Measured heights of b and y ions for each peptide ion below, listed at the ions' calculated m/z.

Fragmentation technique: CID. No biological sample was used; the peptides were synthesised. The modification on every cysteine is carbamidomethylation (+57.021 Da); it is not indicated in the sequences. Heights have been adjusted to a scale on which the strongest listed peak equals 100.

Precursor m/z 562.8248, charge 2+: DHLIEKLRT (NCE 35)
240.134: I = 1 b4++
253.093: I = 32 b2+
259.176: I = 1 y4++
276.167: I = 4 y2+
366.177: I = 33 b3+
380.240: I = 1 y6++
389.251: I = 8 y3+
425.245: I = 1 b7++
436.782: I = 6 y7++
479.261: I = 9 b4+
503.296: I = 31 b8++
505.311: I = 100 y8++
517.346: I = 16 y4+
608.304: I = 9 b5+
646.388: I = 32 y5+
736.399: I = 2 b6+
759.472: I = 53 y6+
849.483: I = 3 b7+
872.556: I = 37 y7+
1005.584: I = 1 b8+
1009.615: I = 1 y8+

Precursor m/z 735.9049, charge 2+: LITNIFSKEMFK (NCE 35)
227.175: I = 4 b2+
294.181: I = 8 y2+
328.223: I = 3 b3+
385.199: I = 1 y6++
425.222: I = 13 y3+
442.266: I = 10 b4+
458.733: I = 3 y7++
459.276: I = 3 b8++
515.276: I = 5 y8++
523.798: I = 2 b9++
554.264: I = 14 y4+
555.350: I = 16 b5+
572.297: I = 15 y9++
589.318: I = 9 b10++
622.821: I = 100 y10++
662.852: I = 12 b11++
679.363: I = 20 y11++
682.359: I = 22 y5+
702.419: I = 7 b6+
769.391: I = 21 y6+
789.451: I = 4 b7+
916.460: I = 78 y7+
917.545: I = 35 b8+
1029.544: I = 22 y8+
1046.588: I = 14 b9+
1143.587: I = 11 y9+
1177.629: I = 13 b10+
1244.634: I = 31 y10+
1324.697: I = 14 b11+
1357.718: I = 1 y11+

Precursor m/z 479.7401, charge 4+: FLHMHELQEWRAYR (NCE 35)
175.119: I = 1 y1+
189.112: I = 1 y4+++
205.113: I = 1 y3++
251.138: I = 1 y5+++
261.160: I = 4 b2+
265.133: I = 1 b4++
283.164: I = 1 y4++
294.152: I = 1 y6+++
303.486: I = 1 b7+++
333.663: I = 3 b5++
336.839: I = 1 y7+++
338.182: I = 1 y2+
374.533: I = 1 y8+++
376.204: I = 35 y5++
389.187: I = 1 b9+++
398.184: I = 9 b6++
398.219: I = 9 b3+
409.219: I = 1 y3+
440.725: I = 5 y6++
451.213: I = 2 b10+++
454.726: I = 4 b7++
463.234: I = 5 y10+++
503.247: I = 1 b11+++
504.754: I = 10 y7++
506.914: I = 16 y11+++
518.755: I = 3 b8++
526.926: I = 1 b12+++
529.259: I = 1 b4+
552.600: I = 100 y12+++
561.296: I = 13 y8++
565.320: I = 1 y4+
581.280: I = 1 b13+++
583.277: I = 15 b9++
590.295: I = 21 y13+++
625.817: I = 14 y9++
666.318: I = 3 b5+
676.316: I = 1 b10++
694.347: I = 10 y10++
751.400: I = 1 y5+
754.367: I = 1 b11++
759.867: I = 2 y11++
789.885: I = 1 b12++
795.361: I = 1 b6+
828.397: I = 1 y12++
871.417: I = 1 b13++
884.939: I = 1 y13++
908.445: I = 1 b7+
1036.503: I = 1 b8+

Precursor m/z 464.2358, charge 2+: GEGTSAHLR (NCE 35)
175.119: I = 55 y1+
187.071: I = 37 b2+
244.093: I = 38 b3+
248.653: I = 2 y4++
288.203: I = 25 y2+
292.169: I = 5 y5++
342.693: I = 34 y6++
345.140: I = 9 b4+
371.204: I = 100 y7++
425.262: I = 61 y3+
432.173: I = 37 b5+
435.725: I = 4 y8++
496.299: I = 24 y4+
583.331: I = 48 y5+
640.269: I = 15 b7+
684.379: I = 7 y6+
741.400: I = 25 y7+
753.353: I = 54 b8+

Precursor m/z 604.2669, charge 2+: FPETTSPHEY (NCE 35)
182.081: I = 2 y1+
245.128: I = 11 b2+
311.124: I = 4 y2+
316.637: I = 1 y5++
367.161: I = 1 y6++
374.171: I = 12 b3+
448.183: I = 13 y3+
449.209: I = 29 b8++
475.219: I = 6 b4+
482.206: I = 1 y8++
513.730: I = 80 b9++
530.733: I = 100 y9++
545.235: I = 28 y4+
576.266: I = 6 b5+
632.267: I = 13 y5+
663.298: I = 6 b6+
733.315: I = 18 y6+
760.351: I = 2 b7+
834.363: I = 30 y7+
897.410: I = 22 b8+
963.405: I = 30 y8+
1026.453: I = 3 b9+
1060.458: I = 5 y9+

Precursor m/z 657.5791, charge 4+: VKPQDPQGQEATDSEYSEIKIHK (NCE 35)
199.132: I = 1 y3++
227.145: I = 5 b4++
228.171: I = 16 b2+
263.179: I = 2 y4++
284.172: I = 3 y2+
285.508: I = 2 y7+++
319.721: I = 3 y5++
325.223: I = 4 b3+
333.184: I = 2 b6++
339.862: I = 2 y8+++
382.877: I = 3 y9+++
384.242: I = 6 y6++
397.214: I = 6 b7++
397.256: I = 6 y3+
411.887: I = 6 y10+++
450.230: I = 4 y11+++
453.282: I = 8 b4+
483.912: I = 6 y12+++
489.754: I = 19 b9++
507.591: I = 6 y13+++
509.290: I = 10 y8++
525.351: I = 8 y4+
554.275: I = 31 b10++
568.309: I = 60 b5+
589.794: I = 13 b11++
593.292: I = 35 y15+++
612.299: I = 23 y16+++
617.327: I = 28 y10++
638.435: I = 66 y5+
640.318: I = 70 b12++
665.362: I = 9 b6+
674.841: I = 22 y11++
687.336: I = 100 y18+++
697.831: I = 8 b13++
725.365: I = 72 y12++
725.678: I = 72 y19+++
741.347: I = 6 b14++
744.354: I = 6 b20+++
760.883: I = 88 y13++
767.477: I = 8 y6+
768.364: I = 5 y20+++
782.048: I = 7 b21+++
793.420: I = 26 b7+
825.404: I = 88 y14++
827.735: I = 22 b22+++
843.414: I = 15 y22+++
850.442: I = 14 b8+
854.509: I = 10 y7+
887.400: I = 3 b16++
889.434: I = 17 y15++
917.945: I = 24 y16++
978.500: I = 5 b9+
995.437: I = 1 b18++
1017.573: I = 2 y8+
1030.500: I = 10 y18++
1088.014: I = 4 y19++
1107.543: I = 1 b10+
1116.027: I = 3 b20++
1146.615: I = 1 y9+
1178.580: I = 1 b11+
1200.569: I = 1 y21++
1348.674: I = 1 y11+

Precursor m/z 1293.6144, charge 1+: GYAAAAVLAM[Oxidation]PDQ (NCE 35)
359.156: I = 1 y3+
363.166: I = 1 b4+
434.203: I = 1 b5+
505.241: I = 2 b6+
506.192: I = 4 y4+
577.229: I = 2 y5+
604.309: I = 4 b7+
690.313: I = 8 y6+
717.393: I = 10 b8+
788.430: I = 19 b9+
789.381: I = 5 y7+
860.418: I = 2 y8+
931.455: I = 1 y9+
935.466: I = 100 b10+
1002.492: I = 1 y10+
1032.518: I = 1 b11+
1073.530: I = 1 y11+
1147.545: I = 3 b12+
1236.593: I = 1 y12+

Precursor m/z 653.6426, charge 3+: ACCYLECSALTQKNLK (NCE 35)
232.075: I = 4 b2+
260.197: I = 1 y2+
366.224: I = 1 y6++
374.240: I = 1 y3+
392.106: I = 2 b3+
422.766: I = 1 y7++
458.285: I = 1 y8++
501.801: I = 1 y9++
502.335: I = 1 y4+
555.169: I = 1 b4+
581.816: I = 3 y10++
630.393: I = 19 y5+
646.337: I = 6 y11++
668.253: I = 1 b5+
702.879: I = 11 y12++
731.441: I = 1 y6+
784.411: I = 27 y13++
797.296: I = 1 b6+
844.525: I = 1 y7+
864.426: I = 100 y14++
906.908: I = 1 b15++
915.562: I = 1 y8+
944.442: I = 1 y15++
957.326: I = 1 b7+
1002.594: I = 1 y9+
1044.358: I = 1 b8+
1115.396: I = 1 b9+
1162.625: I = 1 y10+
1228.479: I = 1 b10+
1291.667: I = 1 y11+
1329.527: I = 1 b11+
1404.752: I = 1 y12+
1457.586: I = 1 b12+

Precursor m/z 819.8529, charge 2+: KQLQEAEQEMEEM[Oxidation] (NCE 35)
257.161: I = 2 b2+
295.096: I = 21 y2+
370.245: I = 11 b3+
414.217: I = 1 b7++
424.138: I = 15 y3+
478.246: I = 1 b8++
498.303: I = 15 b4+
542.767: I = 2 b9++
555.179: I = 55 y4+
608.287: I = 6 b10++
627.346: I = 38 b5+
672.809: I = 23 b11++
684.221: I = 35 y5+
698.383: I = 56 b6+
737.330: I = 68 b12++
812.280: I = 12 y6+
827.426: I = 30 b7+
941.323: I = 38 y7+
955.484: I = 63 b8+
1012.360: I = 40 y8+
1084.527: I = 82 b9+
1141.402: I = 29 y9+
1215.567: I = 100 b10+
1269.461: I = 20 y10+
1344.610: I = 88 b11+
1382.545: I = 11 y11+
1473.653: I = 50 b12+
1510.604: I = 1 y12+

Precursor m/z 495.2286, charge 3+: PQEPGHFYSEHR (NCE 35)
156.593: I = 1 y2++
175.119: I = 11 y1+
221.114: I = 1 y3++
226.119: I = 30 b2+
264.630: I = 1 y4++
312.178: I = 43 y2+
323.651: I = 59 b6++
346.162: I = 3 y5++
355.161: I = 28 b3+
397.185: I = 43 b7++
419.696: I = 24 y6++
441.220: I = 5 y3+
452.214: I = 3 b4+
478.717: I = 23 b8++
488.225: I = 13 y7++
509.235: I = 9 b5+
516.736: I = 3 y8++
522.233: I = 7 b9++
528.253: I = 40 y4+
565.262: I = 100 y9++
586.754: I = 33 b10++
629.784: I = 53 y10++
646.294: I = 38 b6+
655.283: I = 18 b11++
691.316: I = 72 y5+
693.813: I = 12 y11++
793.363: I = 3 b7+
838.384: I = 34 y6+
956.426: I = 2 b8+
975.443: I = 1 y7+
1043.458: I = 1 b9+
1129.517: I = 2 y9+
1172.501: I = 1 b10+

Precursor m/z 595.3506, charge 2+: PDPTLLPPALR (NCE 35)
175.119: I = 1 y1+
213.087: I = 5 b2+
288.203: I = 1 y2+
310.140: I = 1 b3+
359.240: I = 1 y3+
411.187: I = 2 b4+
440.784: I = 1 y8++
456.293: I = 2 y4+
489.311: I = 90 y9++
524.271: I = 21 b5+
546.824: I = 1 y10++
553.346: I = 100 y5+
637.356: I = 67 b6+
666.430: I = 38 y6+
734.408: I = 1 b7+
779.514: I = 9 y7+
880.561: I = 2 y8+
902.498: I = 1 b9+
977.614: I = 14 y9+
1015.582: I = 1 b10+
1092.641: I = 1 y10+